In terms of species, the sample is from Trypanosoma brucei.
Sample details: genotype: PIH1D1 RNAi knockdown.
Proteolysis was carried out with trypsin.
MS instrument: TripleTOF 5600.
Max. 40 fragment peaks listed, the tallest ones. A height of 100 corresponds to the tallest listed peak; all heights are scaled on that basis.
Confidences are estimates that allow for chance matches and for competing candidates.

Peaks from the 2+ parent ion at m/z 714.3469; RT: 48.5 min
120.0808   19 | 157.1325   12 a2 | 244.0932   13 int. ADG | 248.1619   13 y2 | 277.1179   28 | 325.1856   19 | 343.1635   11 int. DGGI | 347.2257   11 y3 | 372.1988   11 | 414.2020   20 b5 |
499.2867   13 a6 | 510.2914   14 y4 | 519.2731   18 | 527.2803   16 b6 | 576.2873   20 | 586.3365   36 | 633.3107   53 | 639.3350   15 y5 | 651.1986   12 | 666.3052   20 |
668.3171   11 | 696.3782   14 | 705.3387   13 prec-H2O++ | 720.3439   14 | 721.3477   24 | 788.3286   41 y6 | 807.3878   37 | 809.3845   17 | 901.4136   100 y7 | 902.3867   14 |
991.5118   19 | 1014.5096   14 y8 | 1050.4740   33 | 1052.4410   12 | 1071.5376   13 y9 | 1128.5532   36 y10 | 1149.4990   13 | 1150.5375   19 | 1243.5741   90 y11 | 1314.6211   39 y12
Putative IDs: {"IADGGILC[+45.9877]EYVTK": "almost certain, 99%"}
Formula: C62H102N14O20S2 | Matched intensity: 51% | Bond coverage: 11 of 12 | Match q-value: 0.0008 | Protein match: Heat shock protein, putative (Tb10.389.0880, Q388X2) | Location: 615-627 | Taxon: Trypanosoma brucei | Precursor neutral mass: 1426.679 Da